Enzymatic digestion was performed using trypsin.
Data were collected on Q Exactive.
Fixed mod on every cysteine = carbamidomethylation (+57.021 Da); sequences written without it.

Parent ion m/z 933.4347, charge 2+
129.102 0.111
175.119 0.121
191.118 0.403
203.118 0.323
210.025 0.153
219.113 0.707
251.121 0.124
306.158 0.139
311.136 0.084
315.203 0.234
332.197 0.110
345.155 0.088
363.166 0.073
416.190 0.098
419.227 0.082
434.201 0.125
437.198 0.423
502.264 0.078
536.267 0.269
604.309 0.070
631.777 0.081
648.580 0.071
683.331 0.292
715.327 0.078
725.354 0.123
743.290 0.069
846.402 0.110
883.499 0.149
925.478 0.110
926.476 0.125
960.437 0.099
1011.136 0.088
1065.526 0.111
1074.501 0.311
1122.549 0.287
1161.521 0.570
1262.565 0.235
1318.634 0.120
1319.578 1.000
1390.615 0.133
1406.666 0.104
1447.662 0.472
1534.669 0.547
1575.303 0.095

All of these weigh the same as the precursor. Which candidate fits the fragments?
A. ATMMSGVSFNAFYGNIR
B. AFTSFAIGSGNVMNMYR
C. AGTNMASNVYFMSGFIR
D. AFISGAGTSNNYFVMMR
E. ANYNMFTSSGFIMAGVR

D, AFISGAGTSNNYFVMMR. For the b and y ions, the match counts are 1 for A, 2 for B, 1 for C, 19 for D and 1 for E.

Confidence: 0.99
Explained peaks: y1 = 175.119, a2 = 191.118, b2 = 219.113, y2 = 306.158, internal YF = 311.136, b3 = 332.197, b4 = 419.227, y3 = 437.198, y4 = 536.267, b7 = 604.309, y10²⁺ = 631.777, y5 = 683.331, y13-H2O²⁺ = 715.327, y6 = 846.402, y7 = 960.437, y8 = 1074.501, y9 = 1161.521, y10 = 1262.565, y11 = 1319.578, y12 = 1390.615, y13 = 1447.662, y14 = 1534.669